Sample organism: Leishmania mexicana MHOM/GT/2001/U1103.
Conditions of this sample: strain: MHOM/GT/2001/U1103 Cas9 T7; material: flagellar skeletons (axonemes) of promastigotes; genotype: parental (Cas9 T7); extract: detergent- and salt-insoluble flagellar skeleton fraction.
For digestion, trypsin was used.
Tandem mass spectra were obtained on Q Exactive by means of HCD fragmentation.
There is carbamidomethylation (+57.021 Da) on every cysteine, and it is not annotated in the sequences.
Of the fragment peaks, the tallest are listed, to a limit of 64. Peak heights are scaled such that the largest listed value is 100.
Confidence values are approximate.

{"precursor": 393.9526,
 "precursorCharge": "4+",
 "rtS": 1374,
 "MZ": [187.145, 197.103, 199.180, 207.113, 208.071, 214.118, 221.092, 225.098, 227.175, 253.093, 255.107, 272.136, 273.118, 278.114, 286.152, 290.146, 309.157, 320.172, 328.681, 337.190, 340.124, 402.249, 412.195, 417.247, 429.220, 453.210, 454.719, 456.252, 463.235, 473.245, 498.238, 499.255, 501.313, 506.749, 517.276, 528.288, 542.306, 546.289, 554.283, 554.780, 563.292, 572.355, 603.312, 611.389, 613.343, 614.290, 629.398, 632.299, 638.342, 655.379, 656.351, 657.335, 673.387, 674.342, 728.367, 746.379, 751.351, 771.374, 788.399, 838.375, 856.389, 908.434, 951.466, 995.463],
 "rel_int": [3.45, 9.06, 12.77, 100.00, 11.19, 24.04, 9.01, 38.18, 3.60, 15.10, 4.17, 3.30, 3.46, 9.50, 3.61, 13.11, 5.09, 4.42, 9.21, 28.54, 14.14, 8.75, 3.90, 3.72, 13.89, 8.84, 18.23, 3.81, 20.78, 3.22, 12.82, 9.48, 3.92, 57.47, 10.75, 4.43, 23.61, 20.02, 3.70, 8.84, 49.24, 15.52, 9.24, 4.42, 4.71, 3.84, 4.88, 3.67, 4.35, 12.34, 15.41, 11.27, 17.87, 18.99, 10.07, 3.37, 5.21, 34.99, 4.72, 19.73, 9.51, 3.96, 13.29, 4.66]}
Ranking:
1. AYGGVLSHDQVRDR 0.90
PTMs: none | Calculated monoisotopic mass: 1571.7805 Da | Mass error: +0.5 ppm | Intensity explained: 64% | Bonds covered: 6 of 13 | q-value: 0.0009 | Stretches of unproven order: A1-V5, Q10-R12, D13-R14
Fragment ions:
- internal SH-CO, 197.103
- a2, 207.113
- internal GGV, 214.118
- internal YG, 221.092
- internal SH, 225.098
- internal HD, 253.093
- y2-H2O, 272.136
- y2-NH3, 273.118
- internal YGG, 278.114
- y2, 290.146
- y7(3+), 309.157
- y5-NH3(2+), 328.681
- y5(2+), 337.190
- internal SHD, 340.124
- y3-NH3, 429.220
- internal LSHD, 453.210
- y7-NH3(2+), 454.719
- y7(2+), 463.235
- y8-NH3(2+), 498.238
- y8(2+), 506.749
- y4-NH3, 528.288
- y9-H2O(2+), 554.283
- y9-NH3(2+), 554.780
- y9(2+), 563.292
- y5-NH3, 656.351
- y6-NH3, 771.374
- y6, 788.399
- y7-NH3, 908.434
- y8-NH3, 995.463